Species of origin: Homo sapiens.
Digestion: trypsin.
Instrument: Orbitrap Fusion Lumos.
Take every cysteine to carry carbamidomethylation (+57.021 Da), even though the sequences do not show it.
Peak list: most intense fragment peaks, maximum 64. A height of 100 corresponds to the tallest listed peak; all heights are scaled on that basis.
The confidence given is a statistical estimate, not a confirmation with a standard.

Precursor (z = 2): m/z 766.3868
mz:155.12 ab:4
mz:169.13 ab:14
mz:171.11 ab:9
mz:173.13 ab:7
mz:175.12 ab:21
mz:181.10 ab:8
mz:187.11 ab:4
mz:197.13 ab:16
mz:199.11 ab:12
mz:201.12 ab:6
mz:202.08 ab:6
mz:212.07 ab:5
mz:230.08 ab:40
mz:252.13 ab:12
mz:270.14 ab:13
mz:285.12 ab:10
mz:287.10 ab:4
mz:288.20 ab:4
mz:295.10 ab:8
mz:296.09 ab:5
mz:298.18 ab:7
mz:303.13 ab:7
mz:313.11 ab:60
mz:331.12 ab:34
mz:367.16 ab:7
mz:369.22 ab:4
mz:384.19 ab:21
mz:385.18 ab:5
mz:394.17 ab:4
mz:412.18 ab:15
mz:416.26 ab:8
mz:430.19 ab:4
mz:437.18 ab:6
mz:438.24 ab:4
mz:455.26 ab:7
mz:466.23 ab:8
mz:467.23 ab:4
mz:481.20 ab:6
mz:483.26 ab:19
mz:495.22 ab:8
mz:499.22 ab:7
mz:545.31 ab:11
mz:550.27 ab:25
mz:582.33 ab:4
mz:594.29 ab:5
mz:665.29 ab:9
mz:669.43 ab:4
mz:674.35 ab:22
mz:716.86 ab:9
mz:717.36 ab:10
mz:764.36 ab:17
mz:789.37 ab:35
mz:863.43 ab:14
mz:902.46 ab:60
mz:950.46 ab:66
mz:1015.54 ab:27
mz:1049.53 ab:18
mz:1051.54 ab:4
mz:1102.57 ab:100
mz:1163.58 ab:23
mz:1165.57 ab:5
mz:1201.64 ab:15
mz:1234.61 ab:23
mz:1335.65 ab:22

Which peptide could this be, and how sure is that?
1. DNTVSIIDEEQLR (0.99)

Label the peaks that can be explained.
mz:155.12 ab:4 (unassigned)
mz:169.13 ab:14 (unassigned)
mz:171.11 ab:9 (unassigned)
mz:173.13 ab:7 (TV-CO internal)
mz:175.12 ab:21 (y1)
mz:181.10 ab:8 (unassigned)
mz:187.11 ab:4 (VS internal)
mz:197.13 ab:16 (unassigned)
mz:199.11 ab:12 (unassigned)
mz:201.12 ab:6 (TV internal)
mz:202.08 ab:6 (a2)
mz:212.07 ab:5 (b2-H2O)
mz:230.08 ab:40 (b2)
mz:252.13 ab:12 (unassigned)
mz:270.14 ab:13 (unassigned)
mz:285.12 ab:10 (unassigned)
mz:287.10 ab:4 (unassigned)
mz:288.20 ab:4 (y2)
mz:295.10 ab:8 (unassigned)
mz:296.09 ab:5 (unassigned)
mz:298.18 ab:7 (unassigned)
mz:303.13 ab:7 (a3)
mz:313.11 ab:60 (b3-H2O)
mz:331.12 ab:34 (b3)
mz:367.16 ab:7 (unassigned)
mz:369.22 ab:4 (unassigned)
mz:384.19 ab:21 (unassigned)
mz:385.18 ab:5 (unassigned)
mz:394.17 ab:4 (unassigned)
mz:412.18 ab:15 (b4-H2O)
mz:416.26 ab:8 (y3)
mz:430.19 ab:4 (b4)
mz:437.18 ab:6 (unassigned)
mz:438.24 ab:4 (unassigned)
mz:455.26 ab:7 (unassigned)
mz:466.23 ab:8 (unassigned)
mz:467.23 ab:4 (unassigned)
mz:481.20 ab:6 (unassigned)
mz:483.26 ab:19 (unassigned)
mz:495.22 ab:8 (unassigned)
mz:499.22 ab:7 (b5-H2O)
mz:545.31 ab:11 (y4)
mz:550.27 ab:25 (unassigned)
mz:582.33 ab:4 (unassigned)
mz:594.29 ab:5 (unassigned)
mz:665.29 ab:9 (unassigned)
mz:669.43 ab:4 (unassigned)
mz:674.35 ab:22 (y5)
mz:716.86 ab:9 (unassigned)
mz:717.36 ab:10 (unassigned)
mz:764.36 ab:17 (unassigned)
mz:789.37 ab:35 (y6)
mz:863.43 ab:14 (unassigned)
mz:902.46 ab:60 (y7)
mz:950.46 ab:66 (unassigned)
mz:1015.54 ab:27 (y8)
mz:1049.53 ab:18 (unassigned)
mz:1051.54 ab:4 (unassigned)
mz:1102.57 ab:100 (y9)
mz:1163.58 ab:23 (unassigned)
mz:1165.57 ab:5 (unassigned)
mz:1201.64 ab:15 (y10)
mz:1234.61 ab:23 (unassigned)
mz:1335.65 ab:22 (unassigned)

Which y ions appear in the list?
y1, y2, y3, y4, y5, y6, y7, y8, y9 and y10.

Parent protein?
Cylicin-2 (CYLC2, Q14093), residues 56 to 68.

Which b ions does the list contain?
b2, b3 and b4.

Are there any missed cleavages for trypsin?
The peptide contains none.